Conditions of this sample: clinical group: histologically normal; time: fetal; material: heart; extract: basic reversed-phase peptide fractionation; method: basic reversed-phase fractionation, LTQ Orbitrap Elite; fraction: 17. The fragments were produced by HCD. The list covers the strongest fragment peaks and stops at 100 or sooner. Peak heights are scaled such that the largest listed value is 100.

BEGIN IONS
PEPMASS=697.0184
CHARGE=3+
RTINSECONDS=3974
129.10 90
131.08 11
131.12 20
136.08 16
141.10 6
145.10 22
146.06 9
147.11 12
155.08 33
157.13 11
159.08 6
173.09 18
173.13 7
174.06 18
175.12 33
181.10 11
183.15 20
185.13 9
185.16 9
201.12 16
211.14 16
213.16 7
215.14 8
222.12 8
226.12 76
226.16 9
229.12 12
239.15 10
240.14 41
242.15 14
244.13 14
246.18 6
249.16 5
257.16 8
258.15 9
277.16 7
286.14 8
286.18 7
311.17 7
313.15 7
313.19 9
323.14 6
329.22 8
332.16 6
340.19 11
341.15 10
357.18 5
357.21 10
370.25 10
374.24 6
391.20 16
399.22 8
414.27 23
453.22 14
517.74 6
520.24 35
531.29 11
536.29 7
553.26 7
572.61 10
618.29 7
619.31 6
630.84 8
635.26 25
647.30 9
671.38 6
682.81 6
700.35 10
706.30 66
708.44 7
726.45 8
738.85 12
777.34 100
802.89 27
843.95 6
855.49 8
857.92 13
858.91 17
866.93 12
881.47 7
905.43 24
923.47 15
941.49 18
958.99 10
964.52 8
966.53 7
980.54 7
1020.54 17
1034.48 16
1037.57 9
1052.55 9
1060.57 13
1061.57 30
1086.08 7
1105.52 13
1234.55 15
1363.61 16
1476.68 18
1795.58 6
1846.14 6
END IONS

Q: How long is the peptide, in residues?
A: Number of residues: 19.

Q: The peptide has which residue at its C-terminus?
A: Arginine (R)

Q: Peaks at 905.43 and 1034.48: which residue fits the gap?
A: Subtraction gives 129.05, which matches the residue mass of glutamate (E) (129.04).

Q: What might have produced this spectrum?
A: ATALQKLEEAEKAADESER
Confidence in the match: high

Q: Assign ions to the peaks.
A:
y1: 175.12
y3: 391.20
y4: 520.24
y5: 635.26
y6: 706.30
y7: 777.34
y8: 905.43
y8(2+): 453.22
y9: 1034.48
y9(2+): 517.74
y10: 1105.52
y10(2+): 553.26
y11: 1234.55
y12: 1363.61
y13: 1476.68
y13(2+): 738.85
y14(2+): 802.89
y15(2+): 866.93
y16(2+): 923.47
y17(2+): 958.99
b2: 173.09
b3: 244.13
b4: 357.21
b7: 726.45
b8: 855.49
y15-H2O(2+): 857.92
b2-H2O: 155.08
b3-H2O: 226.12
b7-H2O: 708.44
b9-H2O: 966.53
b10-H2O: 1037.57
a2: 145.10
a4: 329.22
internal-AL-CO: 157.13
internal-AL: 185.13
internal-EK-H2O: 240.14
internal-LQ: 242.15
internal-QK: 257.16
internal-EK: 258.15
internal-TAL: 286.18
internal-ALQ: 313.19
internal-LQK: 370.25

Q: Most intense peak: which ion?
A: At m/z 777.34 the ion is y7, which denotes the last 7 residues (AADESER), charge 1+.

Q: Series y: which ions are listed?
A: y1, y3, y4, y5, y6, y7, y8, y9, y10, y11, y12, y13, y14, y15, y16 and y17.

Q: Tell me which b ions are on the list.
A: b2, b3, b4, b7 and b8.

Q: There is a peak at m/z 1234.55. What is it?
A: The ion observed at m/z 1234.55 is y11. It represents the last 11 residues (EAEKAADESER), charge 1+.